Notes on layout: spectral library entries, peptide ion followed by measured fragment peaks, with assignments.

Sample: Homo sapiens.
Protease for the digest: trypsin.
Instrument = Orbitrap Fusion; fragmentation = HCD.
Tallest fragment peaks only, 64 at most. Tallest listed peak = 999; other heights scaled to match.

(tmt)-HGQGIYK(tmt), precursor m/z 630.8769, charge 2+
110.071 26 immonium H
122.624 27
122.735 20
122.847 21
122.958 28
155.126 40
156.123 35
157.132 20
157.717 21
158.136 21
173.150 96
173.457 146
175.156 76
176.159 85
186.153 35
188.159 28
230.170 862 cleaved tag
248.181 32
333.692 21
339.234 145 a1
367.229 438 b1
376.275 247 y1
424.250 108 b2
441.276 29
516.296 27
524.313 74 a3
534.797 26
539.339 346 y2
552.310 253 b3
552.819 36
609.331 119 b4
621.873 120 precursor-H2O²⁺
622.369 221 precursor-NH3²⁺
652.423 101 y3
694.421 109 a5
709.445 360 y4
722.415 188 b5
737.397 23
738.402 27
740.409 42
747.917 23
820.480 25 y5-NH3
837.504 132 y5
857.484 32 a6
859.485 23
877.502 27 y6-NH3
885.478 135 b6
893.522 31
894.526 944 y6
903.490 67
1013.576 23
1014.565 21
1031.584 415
1055.584 29
1057.598 27
1067.584 39
1070.593 30
1085.595 55
1086.601 86
1088.607 83
1102.621 388
1103.622 947
1105.629 881
1106.630 999
Match probability: 99%

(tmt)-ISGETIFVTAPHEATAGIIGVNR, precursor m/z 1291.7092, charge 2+
138.055 121
143.578 133
143.634 92
173.452 130
173.462 362
175.119 105 y1
204.086 65
230.170 546 cleaved tag
248.180 79
272.135 60 y2-NH3
289.161 60 y2
315.259 255 a1
343.254 318 b1
430.287 193 b2
445.250 123 y4
487.308 67 b3
558.337 94 y5
588.355 98 a4
616.351 363 b4
673.374 69
689.409 118
699.385 62 b5-H2O
717.398 575 b5
728.440 105 y7
777.390 63
799.479 90 y8
802.487 113 a6
812.470 95 b6-H2O
830.482 518 b6
900.526 119 y9
957.006 82
971.565 258 y10
977.550 636 b7
1013.551 94
1050.069 96
1050.567 137
1076.621 425 b8
1100.603 141 y11
1133.656 68
1159.657 128 b9-H2O
1177.671 293 b9
1179.660 90
1181.597 80
1230.695 155 b10-H2O
1231.700 209 b10-H2O+i
1238.669 69
1248.703 230 b10
1262.194 80
1270.205 175
1270.692 156
1283.205 392 precursor-NH3²⁺
1318.693 74
1334.716 764 y13
1335.720 999 y13+i
1405.754 245 y14
1406.757 408 y14+i
1506.804 420 y15
1507.804 670 y15+i
1605.878 215 y16
1606.870 305 y16+i
1752.942 238 y17
1753.938 491 y17+i
1867.011 171
1968.083 139
Match probability: 99%

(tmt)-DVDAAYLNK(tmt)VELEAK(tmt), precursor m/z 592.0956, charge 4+
136.076 599 immonium Y
173.453 36
173.463 45
175.119 34
215.139 44 internal EL-CO
229.118 31 internal VE
230.170 262 cleaved tag
243.134 42 internal EL
293.199 54
322.187 56
330.270 42
372.198 53
376.276 284 y1
423.166 34
432.719 30
447.313 389 y2
472.308 235 internal NK(tmt)
477.323 95
483.610 67
527.328 33
528.287 39
558.345 34 y3-H2O
559.293 179 b3
571.377 54 internal NK(tmt)V
576.356 361 y3
585.393 106 internal LNK(tmt)
586.383 39
606.366 137
630.330 345 b4
637.908 74 y7²⁺
664.391 41
672.353 55
673.366 48
686.419 30 y8-NH3²⁺
689.440 327 y4
694.429 42
694.930 472 y8²⁺
700.419 134 internal NK(tmt)VE
701.367 999 b5
710.913 62
719.450 73
724.912 262 b9²⁺
743.390 163
748.457 32 internal YLNK(tmt)
751.472 202 y9²⁺
757.429 43
762.414 57
774.445 91 b10²⁺
790.488 55
800.472 51 y5-H2O
813.504 63
818.483 249 y5
824.977 29
833.005 77 y10²⁺
836.436 42 a6
838.967 181 b11²⁺
856.473 68
862.490 54
864.431 583 b6
917.551 131 y6
942.548 32
977.513 38 b7
1025.571 42
1055.560 34
Match probability: 99%

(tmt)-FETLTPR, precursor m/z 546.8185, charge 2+
110.071 101
112.087 70 immonium R-NH3
120.081 72 immonium F
136.076 246
140.082 68
158.092 80 y1-NH3
159.092 71
173.456 154
175.119 233 y1
188.160 41
212.139 61
230.170 440 cleaved tag
248.181 129
255.145 529 y2-NH3
272.172 159 y2
336.120 50
349.244 71 a1
356.193 60 y3-NH3
376.276 347
377.239 133 b1
473.329 48
475.345 63
478.287 46 a2
487.307 63
502.282 106
504.336 76
505.316 93
506.281 209 b2
512.286 49
524.803 775
526.284 75
537.812 208 precursor-H2O²⁺
561.291 42
587.350 197 y5
589.318 45 b3-H2O
607.329 372 b3
615.367 235
616.357 94
619.364 80
633.376 59
659.466 83
692.418 77 a4
702.401 43 b4-H2O
716.395 183 y6
718.431 61
720.414 448 b4
748.405 115
777.431 145
778.431 244
790.345 69
793.466 71 a5
803.452 95 b5-H2O
808.354 105
821.462 443 b5
863.464 194
890.473 62
891.472 103
894.487 68
917.479 74
918.474 82
920.484 52
934.499 457
935.501 999
938.509 396
Match probability: 99%

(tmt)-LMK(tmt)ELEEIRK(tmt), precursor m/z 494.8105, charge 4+
102.055 43 immonium E
120.081 33
173.454 63
173.464 30
230.170 452 cleaved tag
248.181 63
258.178 27 y2-NH3²⁺
288.203 60
314.721 26 y3-NH3²⁺
315.259 26 a1
322.732 48
323.234 997 y3²⁺
343.254 54 b1
376.276 281 y1
387.756 148 y4²⁺
403.161 62
416.281 65 b3²⁺
433.298 38
466.805 29
473.329 219
480.299 33
480.801 250 b4²⁺
489.361 33
491.055 25
508.818 79 y6²⁺
515.350 164 y2-NH3
523.345 26
534.322 33 b9³⁺
537.343 131 b5²⁺
539.991 37
540.325 556
545.326 59 y9³⁺
583.025 113
587.867 68
590.409 24
591.582 56
591.836 51
601.363 112
601.865 442 b6²⁺
606.703 362
607.036 891
608.039 999
616.371 45
617.370 53
628.440 48 y3-NH3
652.389 133
665.886 80
666.386 827 b7²⁺
669.378 33
683.463 23
722.926 33 b8²⁺
730.922 23
731.424 45
732.928 60
757.476 29 y4-NH3
782.462 28
788.774 34
822.473 23
825.476 29
830.487 69
831.487 147
834.498 113
1174.640 37
1177.645 28
Match probability: 99%